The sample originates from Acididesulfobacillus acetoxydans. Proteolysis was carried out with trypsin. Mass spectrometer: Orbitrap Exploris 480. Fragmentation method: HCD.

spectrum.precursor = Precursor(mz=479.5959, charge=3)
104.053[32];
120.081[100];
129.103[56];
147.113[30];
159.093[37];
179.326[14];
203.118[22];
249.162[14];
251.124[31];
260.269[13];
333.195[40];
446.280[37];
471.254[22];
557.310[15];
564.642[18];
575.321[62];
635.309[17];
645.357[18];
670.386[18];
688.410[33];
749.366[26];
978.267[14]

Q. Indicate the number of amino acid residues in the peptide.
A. 11 amino acid residues.

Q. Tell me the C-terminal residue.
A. K (lysine).

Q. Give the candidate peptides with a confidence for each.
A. FMKDLNIELWK, 0.99

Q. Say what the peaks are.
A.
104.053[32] imm. M;
120.081[100] imm. F;
129.103[56] y1-H2O;
147.113[30] y1;
159.093[37] imm. W;
179.326[14] none;
203.118[22] none;
249.162[14] none;
251.124[31] a2;
260.269[13] none;
333.195[40] y2;
446.280[37] y3;
471.254[22] none;
557.310[15] y4-H2O;
564.642[18] none;
575.321[62] y4;
635.309[17] none;
645.357[18] y10^2;
670.386[18] y5-H2O;
688.410[33] y5;
749.366[26] b6;
978.267[14] none

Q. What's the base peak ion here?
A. m/z 120.081 is labelled imm. F, which refers to the immonium ion of phenylalanine.

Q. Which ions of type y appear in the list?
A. y1, y2, y3, y4, y5 and y10.

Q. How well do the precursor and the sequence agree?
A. Computed m/z 479.5917, giving +8.7 ppm error.